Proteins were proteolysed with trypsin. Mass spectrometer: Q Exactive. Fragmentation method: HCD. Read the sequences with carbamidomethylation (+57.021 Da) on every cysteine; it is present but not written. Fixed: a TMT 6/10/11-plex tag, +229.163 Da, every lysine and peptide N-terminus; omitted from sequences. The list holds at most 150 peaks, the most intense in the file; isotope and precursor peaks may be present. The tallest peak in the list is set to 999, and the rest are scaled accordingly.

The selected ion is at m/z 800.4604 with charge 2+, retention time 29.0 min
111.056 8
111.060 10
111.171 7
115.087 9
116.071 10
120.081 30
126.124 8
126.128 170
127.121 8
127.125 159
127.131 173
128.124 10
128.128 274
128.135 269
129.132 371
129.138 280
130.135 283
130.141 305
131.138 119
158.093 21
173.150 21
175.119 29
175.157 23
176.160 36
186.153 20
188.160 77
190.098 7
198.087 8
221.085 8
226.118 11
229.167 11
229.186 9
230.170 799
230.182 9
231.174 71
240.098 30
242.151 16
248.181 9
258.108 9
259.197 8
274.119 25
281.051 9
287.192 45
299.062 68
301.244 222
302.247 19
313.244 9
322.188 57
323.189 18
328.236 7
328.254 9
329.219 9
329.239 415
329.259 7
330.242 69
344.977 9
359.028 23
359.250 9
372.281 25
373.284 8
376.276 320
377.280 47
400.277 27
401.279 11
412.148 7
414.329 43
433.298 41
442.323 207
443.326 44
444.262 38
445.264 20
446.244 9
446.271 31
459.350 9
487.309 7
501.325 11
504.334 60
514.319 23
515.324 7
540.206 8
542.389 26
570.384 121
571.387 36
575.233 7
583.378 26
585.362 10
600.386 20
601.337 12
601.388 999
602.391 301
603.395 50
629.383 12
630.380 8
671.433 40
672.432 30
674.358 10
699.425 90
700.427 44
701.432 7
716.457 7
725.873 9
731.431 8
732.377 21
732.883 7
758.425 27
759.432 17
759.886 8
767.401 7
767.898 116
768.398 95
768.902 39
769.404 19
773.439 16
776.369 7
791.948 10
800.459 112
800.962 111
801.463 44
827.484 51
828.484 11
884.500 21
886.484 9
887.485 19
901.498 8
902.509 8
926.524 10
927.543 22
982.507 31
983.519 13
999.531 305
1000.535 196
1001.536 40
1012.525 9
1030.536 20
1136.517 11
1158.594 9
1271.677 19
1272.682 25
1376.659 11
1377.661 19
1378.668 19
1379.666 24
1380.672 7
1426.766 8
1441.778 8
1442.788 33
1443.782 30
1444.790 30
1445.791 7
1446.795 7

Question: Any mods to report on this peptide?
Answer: None to report.

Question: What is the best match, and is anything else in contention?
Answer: VIQEQGDPQK (very high)

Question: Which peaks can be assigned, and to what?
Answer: 376.276 [y1] | 504.334 [y2] | 601.388 [y3] | 773.439 [y5] | 901.498 [y6] | 1030.536 [y7] | 1158.594 [y8] | 1271.677 [y9] | 329.239 [b1] | 442.323 [b2] | 570.384 [b3] | 699.425 [b4] | 827.484 [b5] | 884.500 [b6] | 999.531 [b7] | 359.250 [y1-NH3] | 487.309 [y2-NH3] | 583.378 [y3-H2O] | 1012.525 [y7-H2O] | 982.507 [b7-NH3] | 301.244 [a1] | 414.329 [a2] | 542.389 [a3] | 671.433 [a4] | 791.948 [p-NH3(2+)] | 800.459 [p(2+)] | 226.118 [internal PQ] | 240.098 [internal QE-H2O] | 242.151 [internal IQ] | 258.108 [internal QE] | 230.170 [whole tag] | 126.124 [reporter ion] | 126.128 [reporter ion] | 127.121 [reporter ion] | 127.125 [reporter ion] | 127.131 [reporter ion] | 128.124 [reporter ion] | 128.128 [reporter ion] | 128.135 [reporter ion] | 129.132 [reporter ion] | 129.138 [reporter ion] | 130.135 [reporter ion] | 130.141 [reporter ion] | 131.138 [reporter ion] | 231.174 [whole tag+i] | 302.247 [a1+i] | 330.242 [b1+i] | 377.280 [y1+i] | 443.326 [b2+i] | 571.387 [b3+i] | 602.391 [y3+i] | 603.395 [y3+2i] | 672.432 [a4+i] | 700.427 [b4+i] | 701.432 [b4+2i] | 800.962 [p(2+)+i] | 801.463 [p(2+)+2i] | 828.484 [b5+i] | 902.509 [y6+i] | 983.519 [b7-NH3+i] | 1000.535 [b7+i] | 1001.536 [b7+2i] | 1272.682 [y9+i]

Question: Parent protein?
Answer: Pericentrin (Pcnt, P48725), residues 2136 to 2145.

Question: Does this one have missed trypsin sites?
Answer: No missed sites.

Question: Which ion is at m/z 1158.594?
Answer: At m/z 1158.594 the ion is y8, which denotes the last 8 residues (QEQGDPQK), charge 1+.

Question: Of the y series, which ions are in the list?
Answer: y1, y2, y3, y5, y6, y7, y8 and y9.